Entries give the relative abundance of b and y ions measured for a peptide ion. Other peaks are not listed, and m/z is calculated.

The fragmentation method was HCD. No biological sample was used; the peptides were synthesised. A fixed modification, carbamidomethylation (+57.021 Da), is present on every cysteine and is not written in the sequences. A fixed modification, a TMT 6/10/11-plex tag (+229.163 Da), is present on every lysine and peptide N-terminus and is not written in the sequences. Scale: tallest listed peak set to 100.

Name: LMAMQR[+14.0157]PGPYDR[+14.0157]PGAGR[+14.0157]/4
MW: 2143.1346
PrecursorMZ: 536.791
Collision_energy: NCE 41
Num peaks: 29
189.135 24 y1
236.137 21 y5^2
246.156 4 y2
317.193 6 y3
321.196 64 y6^2
343.254 21 b1
374.215 29 y4
378.709 5 y7^2
390.872 5 y11^3
460.241 4 y8^2
471.267 77 y5
474.295 26 b2
487.777 8 b6^2
490.264 3 y13^3
508.767 12 y9^2
537.278 100 y10^2
545.332 53 b3
557.623 4 y15^3
558.632 4 b12^3
564.815 23 b8^2
585.804 88 y11^2
601.303 10 y16^3
641.384 3 y6
652.676 2 b16^3
676.372 23 b4
694.873 3 b10^2
752.386 25 b11^2
804.431 12 b5
901.451 2 y16^2

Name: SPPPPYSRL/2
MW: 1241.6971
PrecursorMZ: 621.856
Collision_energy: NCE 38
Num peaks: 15
288.203 5 y2
317.202 100 b1
366.706 18 y6^2
375.235 3 y3
414.255 17 b2
415.232 20 y7^2
463.758 14 y8^2
511.308 3 b3
538.298 2 y4
556.309 11 b8^2
635.351 11 y5
732.404 22 y6
829.457 21 y7
868.477 4 b6
926.509 56 y8

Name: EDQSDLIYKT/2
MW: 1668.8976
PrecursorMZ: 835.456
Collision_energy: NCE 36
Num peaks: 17
359.213 35 b1
474.240 100 b2
477.323 35 y2
602.298 19 b3
640.387 53 y3
689.330 10 b4
753.471 15 y4
775.927 32 b9^2
804.357 97 b5
866.555 30 y5
917.441 53 b6
981.582 5 y6
1030.525 38 b7
1068.614 8 y7
1193.589 15 b8
1196.672 11 y8
1311.699 5 y9

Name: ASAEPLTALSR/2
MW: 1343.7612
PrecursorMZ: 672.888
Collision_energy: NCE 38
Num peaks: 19
175.119 60 y1
262.151 10 y2
301.207 43 b1
375.235 5 y3
388.239 27 b2
446.272 10 y4
459.276 27 b3
547.320 5 y5
588.319 100 b4
685.372 8 b5
757.457 45 y7
798.456 12 b6
886.499 5 y8
899.504 8 b7
957.536 5 y9
970.541 10 b8
1044.568 15 y10
1083.625 2 b9
1170.657 8 b10

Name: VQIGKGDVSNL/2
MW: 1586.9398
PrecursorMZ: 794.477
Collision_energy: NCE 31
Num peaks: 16
246.145 2 y2
329.239 23 b1
457.297 14 b2
492.834 9 b5^2
521.345 4 b6^2
570.381 9 b3
578.858 100 b7^2
627.403 3 b4
628.392 22 b8^2
630.361 4 y10^2
671.908 16 b9^2
728.930 36 b10^2
961.552 2 y7
1018.573 15 y8
1131.657 7 y9
1259.716 13 y10